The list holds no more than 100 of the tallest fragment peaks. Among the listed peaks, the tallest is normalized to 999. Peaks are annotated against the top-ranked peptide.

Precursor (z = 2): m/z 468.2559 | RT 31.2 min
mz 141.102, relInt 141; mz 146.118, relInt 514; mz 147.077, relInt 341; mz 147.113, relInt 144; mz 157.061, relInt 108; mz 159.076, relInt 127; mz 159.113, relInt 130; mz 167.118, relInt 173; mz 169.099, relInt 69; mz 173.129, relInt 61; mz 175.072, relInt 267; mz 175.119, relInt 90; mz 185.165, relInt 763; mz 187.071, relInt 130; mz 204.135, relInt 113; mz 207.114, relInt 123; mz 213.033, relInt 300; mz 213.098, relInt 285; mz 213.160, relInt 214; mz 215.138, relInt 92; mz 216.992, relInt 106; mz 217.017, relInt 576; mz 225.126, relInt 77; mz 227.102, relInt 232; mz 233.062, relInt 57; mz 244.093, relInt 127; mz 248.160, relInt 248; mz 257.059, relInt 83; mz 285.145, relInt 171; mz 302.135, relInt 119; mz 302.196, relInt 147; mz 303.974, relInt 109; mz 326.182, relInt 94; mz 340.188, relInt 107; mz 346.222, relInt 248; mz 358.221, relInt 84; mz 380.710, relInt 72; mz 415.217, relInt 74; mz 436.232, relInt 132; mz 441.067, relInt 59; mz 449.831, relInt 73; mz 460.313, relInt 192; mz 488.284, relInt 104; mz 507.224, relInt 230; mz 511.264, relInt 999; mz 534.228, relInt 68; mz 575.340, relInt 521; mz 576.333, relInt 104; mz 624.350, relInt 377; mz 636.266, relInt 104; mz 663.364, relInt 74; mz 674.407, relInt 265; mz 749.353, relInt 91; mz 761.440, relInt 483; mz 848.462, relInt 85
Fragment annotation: 147.113 (y1), 248.160 (y2), 460.313 (y4), 575.340 (y5), 674.407 (y6), 761.440 (y7), 175.072 (b2), 157.061 (b2-H2O), 244.093 (b3-H2O), 147.077 (a2), 302.135 (int. SVD), 415.217 (int. SVDL)
Peptide call: SSSVDLVTK (confidence 0.99)
Mods: none
Formula: C39H70N10O16
Theoretical neutral mass: 934.4971 Da
Backbone bonds with an ion: 6 of 8
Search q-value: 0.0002
From protein: Inositol-1-monophosphatase (impa1, Q6DGB2)
Protein's organism: Danio rerio
Neutral mass: 934.497 Da
Order not shown by the fragments: L6-V7

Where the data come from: The specimen is from Danio rerio. Experimental condition: material: photoreceptor outer segments (retina); genotype: bbs1 knockout; time: adult, 5 months; extract: sucrose gradient enriched outer segments. Enzymatic digestion was performed using trypsin. MS instrument: Q Exactive HF | fragmentation: HCD.